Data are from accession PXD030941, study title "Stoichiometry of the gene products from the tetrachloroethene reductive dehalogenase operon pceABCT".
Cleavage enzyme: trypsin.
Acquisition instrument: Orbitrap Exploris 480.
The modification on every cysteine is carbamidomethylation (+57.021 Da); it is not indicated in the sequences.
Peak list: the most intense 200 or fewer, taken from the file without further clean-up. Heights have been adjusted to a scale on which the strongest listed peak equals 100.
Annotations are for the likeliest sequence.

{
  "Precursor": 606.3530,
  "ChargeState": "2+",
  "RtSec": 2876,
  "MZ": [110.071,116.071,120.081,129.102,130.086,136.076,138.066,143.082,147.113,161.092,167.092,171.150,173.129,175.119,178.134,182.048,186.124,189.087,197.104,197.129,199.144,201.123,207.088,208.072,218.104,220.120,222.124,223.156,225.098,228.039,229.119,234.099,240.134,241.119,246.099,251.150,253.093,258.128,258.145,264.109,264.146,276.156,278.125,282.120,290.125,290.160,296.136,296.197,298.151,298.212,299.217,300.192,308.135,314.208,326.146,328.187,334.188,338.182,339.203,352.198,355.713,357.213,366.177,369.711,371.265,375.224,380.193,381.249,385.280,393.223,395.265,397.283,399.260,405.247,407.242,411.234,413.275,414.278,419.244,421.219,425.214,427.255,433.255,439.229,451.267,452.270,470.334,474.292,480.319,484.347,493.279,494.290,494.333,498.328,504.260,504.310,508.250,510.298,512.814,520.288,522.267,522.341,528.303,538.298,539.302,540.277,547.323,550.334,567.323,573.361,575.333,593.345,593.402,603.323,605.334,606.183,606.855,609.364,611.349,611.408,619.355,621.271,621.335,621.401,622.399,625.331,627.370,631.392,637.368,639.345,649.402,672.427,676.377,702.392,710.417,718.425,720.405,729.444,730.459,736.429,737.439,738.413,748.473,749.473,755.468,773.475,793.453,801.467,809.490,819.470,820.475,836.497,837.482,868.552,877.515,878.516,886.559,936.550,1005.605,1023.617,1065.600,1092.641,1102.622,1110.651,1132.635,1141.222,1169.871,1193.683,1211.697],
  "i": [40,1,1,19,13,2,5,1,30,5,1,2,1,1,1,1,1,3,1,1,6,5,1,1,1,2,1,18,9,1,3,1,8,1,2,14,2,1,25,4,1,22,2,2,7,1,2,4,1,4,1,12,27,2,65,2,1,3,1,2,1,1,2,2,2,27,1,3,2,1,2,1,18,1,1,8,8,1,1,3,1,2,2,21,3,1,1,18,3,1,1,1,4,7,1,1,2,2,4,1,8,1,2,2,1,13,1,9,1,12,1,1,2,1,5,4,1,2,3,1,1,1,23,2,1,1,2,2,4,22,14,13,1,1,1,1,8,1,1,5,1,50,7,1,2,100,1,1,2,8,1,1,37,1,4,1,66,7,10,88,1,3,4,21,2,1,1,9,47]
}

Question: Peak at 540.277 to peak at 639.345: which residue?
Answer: gap=99.068; residue=valine (V); residue mass=99.068

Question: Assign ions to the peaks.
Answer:
- 110.071: imm H
- 129.102: y(1)-H2O
- 130.086: y(1)-NH3
- 147.113: y(1)
- 161.092: a(2)
- 171.150: VV-CO internal
- 173.129: TV-CO internal
- 189.087: b(2)
- 197.104: SH-CO internal
- 199.144: VV internal
- 201.123: TV internal
- 207.088: SH-H2O internal
- 223.156: HI-CO internal
- 225.098: SH internal
- 229.119: VE internal
- 251.150: HI internal
- 258.145: y(2)-H2O
- 276.156: y(2)
- 296.197: ITV-H2O internal
- 298.151: a(3)
- 298.212: VVV internal
- 299.217: VVV internal 13C
- 300.192: TVV internal
- 308.135: b(3)-H2O
- 314.208: ITV internal
- 326.146: b(3)
- 328.187: VVE internal
- 334.188: HIT-H2O internal
- 338.182: SHI internal
- 352.198: HIT internal
- 357.213: y(3)-H2O
- 369.711: b(7)^2
- 375.224: y(3)
- 397.283: VVVV internal
- 399.260: TVVV internal
- 411.234: a(4)
- 413.275: ITVV internal
- 414.278: ITVV internal 13C
- 419.244: b(8)^2
- 421.219: b(4)-H2O
- 427.255: VVVE internal
- 439.229: b(4)
- 451.267: HITV internal
- 452.270: HITV internal 13C
- 474.292: y(4)
- 522.267: b(5)-H2O
- 540.277: b(5)
- 573.361: y(5)
- 611.349: a(6)
- 621.335: b(6)-H2O
- 639.345: b(6)
- 672.427: y(6)
- 710.417: a(7)
- 720.405: b(7)-H2O
- 738.413: b(7)
- 755.468: y(7)-H2O
- 773.475: y(7)
- 809.490: a(8)
- 819.470: b(8)-H2O
- 820.475: b(8)-H2O 13C
- 837.482: b(8)
- 868.552: y(8)-H2O
- 886.559: y(8)
- 936.550: b(9)
- 1005.605: y(9)-H2O
- 1023.617: y(9)
- 1065.600: b(10)
- 1092.641: y(10)-H2O
- 1110.651: y(10)
- 1211.697: parent

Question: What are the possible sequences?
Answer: TSHITVVVVEK (0.99)

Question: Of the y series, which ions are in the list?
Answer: y1, y2, y3, y4, y5, y6, y7, y8, y9 and y10.